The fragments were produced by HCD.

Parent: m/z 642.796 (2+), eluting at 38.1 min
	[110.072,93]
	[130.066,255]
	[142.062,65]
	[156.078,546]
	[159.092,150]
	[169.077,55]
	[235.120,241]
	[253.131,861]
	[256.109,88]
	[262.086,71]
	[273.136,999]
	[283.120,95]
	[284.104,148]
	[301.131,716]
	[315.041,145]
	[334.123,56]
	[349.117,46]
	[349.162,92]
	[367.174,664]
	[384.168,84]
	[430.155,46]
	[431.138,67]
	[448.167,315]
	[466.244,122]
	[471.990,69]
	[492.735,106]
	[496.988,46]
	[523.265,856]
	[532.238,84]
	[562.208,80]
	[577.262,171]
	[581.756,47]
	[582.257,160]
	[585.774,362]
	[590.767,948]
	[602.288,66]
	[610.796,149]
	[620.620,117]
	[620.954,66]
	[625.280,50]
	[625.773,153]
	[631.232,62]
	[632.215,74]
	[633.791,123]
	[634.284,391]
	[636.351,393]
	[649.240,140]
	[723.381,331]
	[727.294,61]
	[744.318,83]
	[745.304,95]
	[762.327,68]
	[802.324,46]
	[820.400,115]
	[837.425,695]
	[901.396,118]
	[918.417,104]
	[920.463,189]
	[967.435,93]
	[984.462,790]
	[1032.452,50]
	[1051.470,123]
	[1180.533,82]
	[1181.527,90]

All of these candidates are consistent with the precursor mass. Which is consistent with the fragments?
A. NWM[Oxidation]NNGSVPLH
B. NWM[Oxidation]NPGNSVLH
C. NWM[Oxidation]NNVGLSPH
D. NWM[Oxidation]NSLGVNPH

Choice D, NWM[Oxidation]NSLGVNPH.

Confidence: 99%
Peaks accounted for:
- 110.072: Imm-H
- 156.078: y1
- 159.092: Imm-W
- 235.120: y2-H2O
- 253.131: y2
- 262.086: M[Oxidation]N internal
- 273.136: a2
- 283.120: b2-H2O
- 284.104: b2-NH3
- 301.131: b2
- 334.123: WM[Oxidation] internal
- 349.117: M[Oxidation]NS internal
- 349.162: y3-H2O
- 367.174: y3
- 384.168: b3-CH4SO
- 430.155: b3-H2O
- 431.138: b3-NH3
- 448.167: b3
- 466.244: y4
- 492.735: y9++
- 523.265: y5
- 562.208: b4
- 577.262: y10-NH3++
- 585.774: y10++
- 610.796: p-CH4SO++
- 631.232: b5-H2O
- 632.215: b5-NH3
- 633.791: p-H2O++
- 634.284: p-NH3++
- 636.351: y6
- 649.240: b5
- 723.381: y7
- 744.318: b6-H2O
- 745.304: b6-NH3
- 762.327: b6
- 802.324: b7-NH3
- 820.400: y8-NH3
- 837.425: y8
- 901.396: b8-NH3
- 918.417: b8
- 920.463: y9-CH4SO
- 967.435: y9-NH3
- 984.462: y9
- 1032.452: b9